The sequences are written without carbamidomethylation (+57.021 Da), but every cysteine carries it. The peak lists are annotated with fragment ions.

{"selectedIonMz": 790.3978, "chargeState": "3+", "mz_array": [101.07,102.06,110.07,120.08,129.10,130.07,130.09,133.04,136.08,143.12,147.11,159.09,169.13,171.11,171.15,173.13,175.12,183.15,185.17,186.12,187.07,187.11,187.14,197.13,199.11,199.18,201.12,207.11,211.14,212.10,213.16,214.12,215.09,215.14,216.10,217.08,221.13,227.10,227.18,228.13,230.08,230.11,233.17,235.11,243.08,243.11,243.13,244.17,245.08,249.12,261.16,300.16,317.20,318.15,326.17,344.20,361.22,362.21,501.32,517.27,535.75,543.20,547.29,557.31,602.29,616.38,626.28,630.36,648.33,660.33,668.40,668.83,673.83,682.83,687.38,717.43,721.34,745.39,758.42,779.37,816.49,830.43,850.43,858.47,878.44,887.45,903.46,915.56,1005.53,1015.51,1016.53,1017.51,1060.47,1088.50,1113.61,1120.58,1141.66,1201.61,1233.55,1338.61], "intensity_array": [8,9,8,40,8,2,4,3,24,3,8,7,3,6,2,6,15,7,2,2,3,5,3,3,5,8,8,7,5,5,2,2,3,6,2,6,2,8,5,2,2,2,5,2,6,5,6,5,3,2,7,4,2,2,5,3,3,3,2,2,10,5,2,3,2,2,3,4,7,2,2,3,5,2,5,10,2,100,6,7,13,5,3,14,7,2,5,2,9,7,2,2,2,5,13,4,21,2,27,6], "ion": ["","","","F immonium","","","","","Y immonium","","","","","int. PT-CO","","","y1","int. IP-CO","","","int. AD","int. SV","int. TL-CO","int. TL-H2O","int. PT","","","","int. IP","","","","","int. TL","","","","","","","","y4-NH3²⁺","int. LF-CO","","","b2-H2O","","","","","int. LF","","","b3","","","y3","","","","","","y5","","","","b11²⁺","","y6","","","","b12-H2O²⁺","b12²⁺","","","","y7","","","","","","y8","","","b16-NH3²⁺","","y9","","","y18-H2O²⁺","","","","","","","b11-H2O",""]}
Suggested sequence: YPGDDRLDFATLFIPTADSVR - high
Modifications: none | Chemical formula: C107H161N27O34 | Precursor error: +0.7 ppm | Intensity explained: 49% | Cleavages seen: 9 of 20 | Organism: Trypanosoma brucei | Measured neutral mass: 2368.172 Da | Stretches of unproven order: Y1-G3, D4-T11, A17-D18, S19-V20

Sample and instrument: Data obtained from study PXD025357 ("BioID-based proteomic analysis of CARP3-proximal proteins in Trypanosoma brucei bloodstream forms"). Organism of origin: Trypanosoma brucei. Conditions of this sample: material: cells; time: bloodstream form. Peptides were generated by digestion with trypsin. The experiment used Q Exactive as its mass spectrometer. Peaks come from MaxQuant's processed lists, in which most multiply charged fragments are given as 1+.